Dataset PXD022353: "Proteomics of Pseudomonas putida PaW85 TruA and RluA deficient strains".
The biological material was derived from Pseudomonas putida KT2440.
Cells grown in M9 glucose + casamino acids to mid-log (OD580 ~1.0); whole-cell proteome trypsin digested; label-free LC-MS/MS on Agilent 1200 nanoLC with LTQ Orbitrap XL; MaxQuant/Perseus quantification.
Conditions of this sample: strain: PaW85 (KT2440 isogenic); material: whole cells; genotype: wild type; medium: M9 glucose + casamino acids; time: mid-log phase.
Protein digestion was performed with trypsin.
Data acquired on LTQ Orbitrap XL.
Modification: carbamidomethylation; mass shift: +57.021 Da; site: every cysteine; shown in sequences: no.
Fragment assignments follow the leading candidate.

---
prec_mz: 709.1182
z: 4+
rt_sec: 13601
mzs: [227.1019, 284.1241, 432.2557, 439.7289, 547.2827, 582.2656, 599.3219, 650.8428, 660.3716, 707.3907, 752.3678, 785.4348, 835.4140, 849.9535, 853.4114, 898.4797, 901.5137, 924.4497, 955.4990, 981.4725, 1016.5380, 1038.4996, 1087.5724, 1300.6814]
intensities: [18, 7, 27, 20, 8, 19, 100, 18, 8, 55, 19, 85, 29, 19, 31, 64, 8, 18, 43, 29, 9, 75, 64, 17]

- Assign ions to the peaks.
  internal-PE	227.10
internal-GPE	284.12
y3	432.26
y4	547.28
b4	582.27
y16^3	599.32
y11^2	650.84
y5	660.37
y12^2	707.39
b6	752.37
y14^2	785.43
b7-18	835.41
y15^2	849.95
b7	853.41
y16^2	898.48
y7	901.51
b8	924.45
y18^2	955.50
b9	981.47
y8	1016.54
b10	1038.50
y9	1087.57
y11	1300.68

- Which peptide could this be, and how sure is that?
    YRFDLGTAGGPEGVLNVADQLIDKER (confident)

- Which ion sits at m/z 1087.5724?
  m/z 1087.5724: y9, the last 9 residues (ADQLIDKER), charge 1+.

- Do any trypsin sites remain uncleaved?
  2, after R2 and K24.

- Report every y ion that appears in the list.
  y3, y4, y5, y7, y8, y9, y11, y12, y14, y15, y16 and y18.